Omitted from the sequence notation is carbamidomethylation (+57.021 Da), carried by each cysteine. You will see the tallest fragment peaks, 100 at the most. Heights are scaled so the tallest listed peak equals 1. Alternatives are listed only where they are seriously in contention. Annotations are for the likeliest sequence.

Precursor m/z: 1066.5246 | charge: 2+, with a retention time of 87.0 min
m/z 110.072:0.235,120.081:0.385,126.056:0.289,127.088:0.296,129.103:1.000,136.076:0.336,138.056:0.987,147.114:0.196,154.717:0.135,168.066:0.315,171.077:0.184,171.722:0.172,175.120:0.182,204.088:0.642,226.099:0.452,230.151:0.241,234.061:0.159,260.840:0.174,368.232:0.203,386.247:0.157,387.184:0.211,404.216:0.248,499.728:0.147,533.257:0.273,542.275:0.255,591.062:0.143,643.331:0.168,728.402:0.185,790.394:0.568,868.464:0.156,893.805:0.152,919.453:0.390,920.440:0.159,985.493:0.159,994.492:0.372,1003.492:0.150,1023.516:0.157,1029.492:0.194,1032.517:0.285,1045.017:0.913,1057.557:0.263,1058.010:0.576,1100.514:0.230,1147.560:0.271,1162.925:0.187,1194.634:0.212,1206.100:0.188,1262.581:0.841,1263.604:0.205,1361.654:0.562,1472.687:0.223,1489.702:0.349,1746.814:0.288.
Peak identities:
ion	m/z
y1-H2O	129.103
y11	1262.581
precursor-NH3^2	1058.010
y7	790.394
y12	1361.654
y8	919.453
y13	1489.702
y15	1746.814
y9	1032.517
y4	533.257
y10	1147.560
y3	404.216
b9	1100.514
y13-NH3	1472.687
y3-NH3	387.184
b3-H2O	368.232
y1	147.114
b5	643.331
b16-NH3^2	920.440
b8	985.493
b3	386.247
Candidates:
* TK(+43.01)LEQQVDDLEGSLEQEK - 65%
* (+43.01)-TKLEQQVDDLEGSLEQEK - 5%
Neutral mass: 2131.035 Da

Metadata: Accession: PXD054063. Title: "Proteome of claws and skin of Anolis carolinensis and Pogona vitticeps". The study covers Anolis carolinensis and Pogona vitticeps. Experimental condition: material: back skin. The proteins were cleaved with trypsin. Mass spectrometer Orbitrap Exploris 480, fragmentation HCD.